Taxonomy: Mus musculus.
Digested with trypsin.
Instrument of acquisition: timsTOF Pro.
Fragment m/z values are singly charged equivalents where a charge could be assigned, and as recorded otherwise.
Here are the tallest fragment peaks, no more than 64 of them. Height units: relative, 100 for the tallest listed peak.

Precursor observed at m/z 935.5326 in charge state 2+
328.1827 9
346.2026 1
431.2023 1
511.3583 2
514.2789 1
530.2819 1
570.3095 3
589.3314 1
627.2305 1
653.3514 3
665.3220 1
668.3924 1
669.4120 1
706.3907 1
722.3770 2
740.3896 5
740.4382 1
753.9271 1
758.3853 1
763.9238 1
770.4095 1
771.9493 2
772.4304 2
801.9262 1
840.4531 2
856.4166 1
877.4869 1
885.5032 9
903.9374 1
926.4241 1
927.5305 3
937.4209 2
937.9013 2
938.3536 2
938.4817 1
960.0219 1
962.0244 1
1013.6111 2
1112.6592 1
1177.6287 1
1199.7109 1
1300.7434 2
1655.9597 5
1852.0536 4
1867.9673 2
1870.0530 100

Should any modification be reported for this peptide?
None.

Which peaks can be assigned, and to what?
346.20 (y(3)+ +AQK), 885.50 (y(8)+), 1013.61 (y(9)+ +K), 1112.66 (y(10)+ +V), 1199.71 (y(11)+ +S), 1300.74 (y(12)+ +T), 771.95 (y(14)++ +IE), 1655.96 (y(15)+ +I), 328.18 (b(3)+ +VDI), 570.31 (b(5)+ +IE), 758.39 (b(7)+ +TS), 706.39 (y(13)-H2O++), 877.49 (y(16)-NH3++), 653.35 (b(6)-H2O+), 740.39 (b(7)-H2O+), 753.93 (b(14)-H2O++), 1870.05 (p+)

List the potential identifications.
VDIIETSVKPSILEAQK, probability 0.99

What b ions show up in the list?
b3, b5 and b7.

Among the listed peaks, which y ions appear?
y3, y8, y9, y10, y11, y12, y14 and y15.

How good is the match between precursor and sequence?
Computed m/z 935.5302, giving +2.5 ppm error.